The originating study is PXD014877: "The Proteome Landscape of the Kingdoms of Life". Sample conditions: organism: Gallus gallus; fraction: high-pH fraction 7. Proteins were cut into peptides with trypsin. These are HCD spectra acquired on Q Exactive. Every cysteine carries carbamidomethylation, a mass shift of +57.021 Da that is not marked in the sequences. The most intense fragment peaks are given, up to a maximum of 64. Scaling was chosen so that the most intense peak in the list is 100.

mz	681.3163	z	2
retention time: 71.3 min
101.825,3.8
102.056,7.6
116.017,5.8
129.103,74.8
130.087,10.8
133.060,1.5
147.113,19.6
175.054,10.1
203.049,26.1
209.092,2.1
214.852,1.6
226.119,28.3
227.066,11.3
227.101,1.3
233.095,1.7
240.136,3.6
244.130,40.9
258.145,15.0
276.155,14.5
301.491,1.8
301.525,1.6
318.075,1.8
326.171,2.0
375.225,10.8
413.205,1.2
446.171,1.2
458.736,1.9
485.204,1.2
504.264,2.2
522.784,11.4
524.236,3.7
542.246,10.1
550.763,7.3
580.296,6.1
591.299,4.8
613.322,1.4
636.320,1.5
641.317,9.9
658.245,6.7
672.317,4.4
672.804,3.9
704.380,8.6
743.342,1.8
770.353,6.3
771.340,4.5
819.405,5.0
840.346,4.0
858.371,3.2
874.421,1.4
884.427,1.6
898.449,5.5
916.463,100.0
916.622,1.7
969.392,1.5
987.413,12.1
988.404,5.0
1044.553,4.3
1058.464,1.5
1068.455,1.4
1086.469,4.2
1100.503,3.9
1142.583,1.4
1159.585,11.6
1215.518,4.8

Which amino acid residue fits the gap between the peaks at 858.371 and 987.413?
The distance between the peaks is 129.042, which fits the residue mass of glutamate (E), 129.043.

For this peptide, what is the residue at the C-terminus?
Lysine [K].

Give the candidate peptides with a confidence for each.
(ac)-CDKPDLSEVEK [confident, 99%]

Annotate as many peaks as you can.
102.056 [imm E], 129.103 [y1-H2O], 130.087 [y1-NH3], 147.113 [y1], 175.054 [a1], 203.049 [b1], 244.130 [int DK], 258.145 [y2-H2O], 276.155 [y2], 318.075 [b2], 326.171 [int PDL], 375.225 [y3], 413.205 [int PDLS], 446.171 [b3], 458.736 [y8^2], 485.204 [b8-H2O^2], 504.264 [y4], 522.784 [y9^2], 542.246 [int PDLSE], 580.296 [y10^2], 591.299 [y5], 641.317 [int PDLSEV], 658.245 [b5], 672.317 [prec-H2O^2], 672.804 [prec-NH3^2], 704.380 [y6], 743.342 [a6], 771.340 [b6], 819.405 [y7], 840.346 [b7-H2O], 858.371 [b7], 898.449 [y8-H2O], 916.463 [y8], 969.392 [b8-H2O], 987.413 [b8], 1044.553 [y9], 1068.455 [b9-H2O], 1086.469 [b9], 1159.585 [y10], 1215.518 [b10]

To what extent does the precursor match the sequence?
The calculated m/z is 681.3163, so the error is 0.0 ppm.

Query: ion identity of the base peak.
Ion y8 is the peak at m/z 916.463: the last 8 residues (PDLSEVEK), charge 1+.

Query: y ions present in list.
y1, y2, y3, y4, y5, y6, y7, y8, y9 and y10.